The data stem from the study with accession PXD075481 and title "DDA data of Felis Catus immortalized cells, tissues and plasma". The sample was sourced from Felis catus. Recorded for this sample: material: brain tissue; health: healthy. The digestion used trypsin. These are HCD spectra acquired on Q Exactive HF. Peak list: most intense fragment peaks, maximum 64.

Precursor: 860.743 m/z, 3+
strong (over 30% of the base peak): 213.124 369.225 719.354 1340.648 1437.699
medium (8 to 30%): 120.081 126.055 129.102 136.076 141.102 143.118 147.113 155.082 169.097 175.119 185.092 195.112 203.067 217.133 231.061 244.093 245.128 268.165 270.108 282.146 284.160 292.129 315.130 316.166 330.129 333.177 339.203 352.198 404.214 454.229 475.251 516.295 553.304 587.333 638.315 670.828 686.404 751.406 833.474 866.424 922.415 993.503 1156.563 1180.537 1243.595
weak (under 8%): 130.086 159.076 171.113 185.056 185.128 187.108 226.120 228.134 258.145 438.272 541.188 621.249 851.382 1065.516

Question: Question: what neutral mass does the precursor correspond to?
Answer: That works out to 2579.207 Da: (m/z − 1.00728) × 3.

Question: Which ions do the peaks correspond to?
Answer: 147.113 is y1 +K; 333.177 is y3 +GE; 404.214 is y4 +A; 475.251 is y5 +A; 638.315 is y6 +Y; 866.424 is y8 +DL; 1065.516 is y10 +AQ; 1180.537 is y11 +D; 231.061 is b2 +DD; 330.129 is b3 +V; 621.249 is b6 +SGF; 129.102 is y1-H2O; 130.086 is y1-NH3; 258.145 is y2-H2O; 203.067 is a2; 268.165 is internal PGL; 270.108 is internal DPG; 292.129 is internal SGF; 315.130 is internal QDA; 339.203 is internal PGLA; 438.272 is internal PGLAV; 120.081 is imm. F; 136.076 is imm. Y

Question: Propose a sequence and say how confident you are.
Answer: DDVSGFVDPGLAVQDAQDLYAAGEK, probability 0.99

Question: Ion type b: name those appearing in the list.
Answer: b2, b3 and b6.

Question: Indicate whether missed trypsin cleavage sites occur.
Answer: It has none.

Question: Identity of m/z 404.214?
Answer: m/z 404.214: y4, the last 4 residues (AGEK), charge 1+.